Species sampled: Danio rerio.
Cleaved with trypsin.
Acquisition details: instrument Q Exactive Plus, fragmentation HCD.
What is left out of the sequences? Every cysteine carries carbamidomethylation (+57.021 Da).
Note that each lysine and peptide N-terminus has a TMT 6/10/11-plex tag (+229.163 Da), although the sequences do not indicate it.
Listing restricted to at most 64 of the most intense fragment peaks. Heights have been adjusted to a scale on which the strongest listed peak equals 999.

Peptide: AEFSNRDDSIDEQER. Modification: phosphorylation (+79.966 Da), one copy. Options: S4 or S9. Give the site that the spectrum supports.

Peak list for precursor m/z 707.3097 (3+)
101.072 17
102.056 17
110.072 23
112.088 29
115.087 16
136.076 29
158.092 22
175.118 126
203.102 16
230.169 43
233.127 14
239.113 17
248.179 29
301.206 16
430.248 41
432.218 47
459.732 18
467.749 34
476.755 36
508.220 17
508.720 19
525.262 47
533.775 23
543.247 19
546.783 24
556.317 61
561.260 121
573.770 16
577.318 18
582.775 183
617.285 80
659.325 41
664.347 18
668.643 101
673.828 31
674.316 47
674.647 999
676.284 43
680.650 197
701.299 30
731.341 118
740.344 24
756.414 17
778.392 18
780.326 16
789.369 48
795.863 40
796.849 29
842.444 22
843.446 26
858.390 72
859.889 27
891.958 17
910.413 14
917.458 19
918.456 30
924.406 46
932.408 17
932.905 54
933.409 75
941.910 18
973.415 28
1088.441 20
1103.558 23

S9 carries the modification: AEFSNRDDS[+79.9663]IDEQER. Fits S9, not S4: b6++ at 467.749, b7++ at 525.262 and b8++ at 582.775.

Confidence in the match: very high
Marked peaks:
ion	m/z
Q immonium	101.072
E immonium	102.056
R-NH3 immonium	112.088
y1-NH3	158.092
y1	175.118
whole tag	230.169
b1	301.206
b2	430.248
y3	432.218
b6++	467.749
b7++	525.262
y4-H2O	543.247
y4	561.260
b8-H2O++	573.770
b3	577.318
b8++	582.775
b9-H3PO4++	617.285
b4	664.347
b10-H3PO4++	673.828
prec-H3PO4+++	674.647
y5	676.284
prec-H2O+++	701.299
b11-H3PO4++	731.341
b5	778.392
b11++	780.326
y6	789.369
b12-H3PO4++	795.863
y13-H3PO4++	796.849
y7-H3PO4	858.390
b13-H3PO4++	859.889
b6-NH3	917.458
b14-H3PO4++	924.406
y9-H3PO4	1088.441